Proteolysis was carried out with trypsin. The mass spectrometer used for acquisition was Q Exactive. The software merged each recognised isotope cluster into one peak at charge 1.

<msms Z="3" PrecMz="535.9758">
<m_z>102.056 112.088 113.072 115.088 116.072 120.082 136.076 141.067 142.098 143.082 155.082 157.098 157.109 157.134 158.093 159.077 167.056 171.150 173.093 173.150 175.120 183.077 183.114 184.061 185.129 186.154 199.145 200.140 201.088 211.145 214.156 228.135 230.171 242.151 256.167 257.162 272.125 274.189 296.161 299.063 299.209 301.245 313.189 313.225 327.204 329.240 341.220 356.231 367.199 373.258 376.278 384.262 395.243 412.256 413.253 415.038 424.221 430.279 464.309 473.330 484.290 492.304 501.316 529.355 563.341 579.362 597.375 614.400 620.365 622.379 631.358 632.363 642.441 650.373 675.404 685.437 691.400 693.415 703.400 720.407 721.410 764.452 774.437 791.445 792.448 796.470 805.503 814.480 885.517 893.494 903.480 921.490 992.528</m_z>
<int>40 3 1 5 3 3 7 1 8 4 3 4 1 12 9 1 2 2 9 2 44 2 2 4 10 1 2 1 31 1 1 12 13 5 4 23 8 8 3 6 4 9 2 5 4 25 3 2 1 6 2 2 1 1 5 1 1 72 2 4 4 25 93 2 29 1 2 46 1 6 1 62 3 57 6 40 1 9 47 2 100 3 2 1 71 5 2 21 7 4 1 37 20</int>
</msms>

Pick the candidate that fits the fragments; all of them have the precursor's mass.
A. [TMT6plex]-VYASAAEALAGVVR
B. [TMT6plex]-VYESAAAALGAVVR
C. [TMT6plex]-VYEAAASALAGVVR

The peptide is [TMT6plex]-VYASAAEALAGVVR (A).

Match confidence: 0.99
Assignments: 102.056 immonium E | 112.088 immonium R-NH3 | 115.088 AA-CO internal | 136.076 immonium Y | 141.067 AS-H2O internal | 143.082 AA internal | 157.098 GV internal | 157.109 y1-H2O | 157.134 AL-CO internal | 158.093 y1-NH3 | 159.077 AS internal | 171.150 VV-CO internal | 173.093 AE-CO internal | 175.120 y1 | 183.077 AE-H2O internal | 185.129 AL internal | 199.145 VV internal | 201.088 AE internal | 228.135 AGV internal | 230.171 cleaved tag | 242.151 LAG internal | 256.167 ALA internal | 257.162 y2-NH3 | 272.125 AAE internal | 274.189 y2 | 301.245 a1 | 313.189 ALAG internal | 327.204 AGVV internal | 329.240 b1 | 341.220 LAGV internal | 356.231 y3-NH3 | 373.258 y3 | 413.253 y4-NH3 | 430.279 y4 | 464.309 a2 | 484.290 y5-NH3 | 492.304 b2 | 501.316 y5 | 563.341 b3 | 597.375 y6-NH3 | 614.400 y6 | 622.379 a4 | 632.363 b4-H2O | 650.373 b4 | 685.437 y7 | 693.415 a5 | 703.400 b5-H2O | 721.410 b5 | 764.452 a6 | 774.437 b6-H2O | 792.448 b6 | 796.470 y8-H2O | 814.480 y8 | 885.517 y9 | 893.494 a7 | 903.480 b7-H2O | 921.490 b7 | 992.528 b8